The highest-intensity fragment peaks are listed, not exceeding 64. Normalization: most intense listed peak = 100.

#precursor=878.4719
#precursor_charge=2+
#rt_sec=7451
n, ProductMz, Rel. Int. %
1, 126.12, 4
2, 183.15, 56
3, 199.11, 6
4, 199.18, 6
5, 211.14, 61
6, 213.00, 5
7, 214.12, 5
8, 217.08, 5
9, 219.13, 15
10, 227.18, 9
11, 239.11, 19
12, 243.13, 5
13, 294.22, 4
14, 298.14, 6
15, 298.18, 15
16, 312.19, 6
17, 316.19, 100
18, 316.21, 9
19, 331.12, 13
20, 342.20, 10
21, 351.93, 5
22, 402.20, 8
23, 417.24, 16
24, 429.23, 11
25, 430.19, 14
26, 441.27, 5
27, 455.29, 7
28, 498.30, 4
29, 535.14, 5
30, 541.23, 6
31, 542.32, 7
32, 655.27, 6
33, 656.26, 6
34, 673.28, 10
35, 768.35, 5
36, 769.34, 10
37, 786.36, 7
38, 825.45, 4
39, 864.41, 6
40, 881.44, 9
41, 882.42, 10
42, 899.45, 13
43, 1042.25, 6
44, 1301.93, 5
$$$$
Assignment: SENVQDLLLLDVTPLS (very strong)
Mods: none
Molecular formula: C77H130N18O28
Error: -0.5 ppm
Share of listed intensity explained: 82%
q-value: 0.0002
Neutral mass: 1754.929 Da
Specificity: one end was not made by the enzyme
Matched peaks:
  183.15 int. PL-CO
  199.11 int. TP
  199.18 int. LL-CO
  211.14 int. PL
  214.12 int. NV
  217.08 b2
  219.13 y2
  227.18 int. LL
  298.18 y3-H2O
  312.19 int. TPL
  316.19 y3
  331.12 b3
  342.20 int. DLL
  402.20 a4
  417.24 y4
  429.23 int. LDVT
  430.19 b4
  441.27 int. LLDV
  455.29 int. DLLL
  498.30 y5-H2O
  541.23 b5-NH3
  655.27 b6-H2O
  673.28 b6
  768.35 b7-H2O
  769.34 b7-NH3
  786.36 b7
  881.44 b8-H2O
  882.42 b8-NH3
  899.45 b8

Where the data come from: Source species: Homo sapiens. Experimental condition: strain: SMS-CTR; material: rhabdomyosarcoma cell line; genotype: HRAS Q61K mutant; extract: multiplexed kinase inhibitor bead enrichment. Proteolytic enzyme: trypsin. The measurements used Q Exactive HF as the mass spectrometer and HCD for fragmentation.